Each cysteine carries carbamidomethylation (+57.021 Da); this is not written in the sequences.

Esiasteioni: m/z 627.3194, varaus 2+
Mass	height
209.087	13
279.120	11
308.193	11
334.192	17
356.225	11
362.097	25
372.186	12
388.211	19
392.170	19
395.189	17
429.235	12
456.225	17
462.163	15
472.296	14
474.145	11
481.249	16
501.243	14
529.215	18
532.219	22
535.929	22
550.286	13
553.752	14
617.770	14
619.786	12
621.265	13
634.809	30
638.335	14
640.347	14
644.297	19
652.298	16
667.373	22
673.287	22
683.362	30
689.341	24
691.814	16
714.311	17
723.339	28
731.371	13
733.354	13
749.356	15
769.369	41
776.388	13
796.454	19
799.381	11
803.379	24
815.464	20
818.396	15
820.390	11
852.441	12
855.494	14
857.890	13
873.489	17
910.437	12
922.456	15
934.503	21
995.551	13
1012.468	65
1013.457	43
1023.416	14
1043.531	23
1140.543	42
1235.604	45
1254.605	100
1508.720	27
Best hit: LKNEMFVMGGK, probable
Modifications: none | Molecular formula: C55H92N14O15S2 | Precursor mass error: -5.2 ppm | Matched intensity: 13% | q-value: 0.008 | Measured neutral mass: 1252.624 Da
Peak labels: {"356.225": "b3", "638.335": "y6", "769.369": "y7", "1012.468": "y9", "1140.543": "y10"}

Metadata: The sample was obtained from Mus musculus. Recorded for this sample: material: sperm from caudal epididymis; time: 8 weeks old; multiplexed genotypes: Tmem232 knockout and wild type. Enzymatic digestion was performed using trypsin. The data come from timsTOF Pro. The software merged each recognised isotope cluster into one peak at charge 1.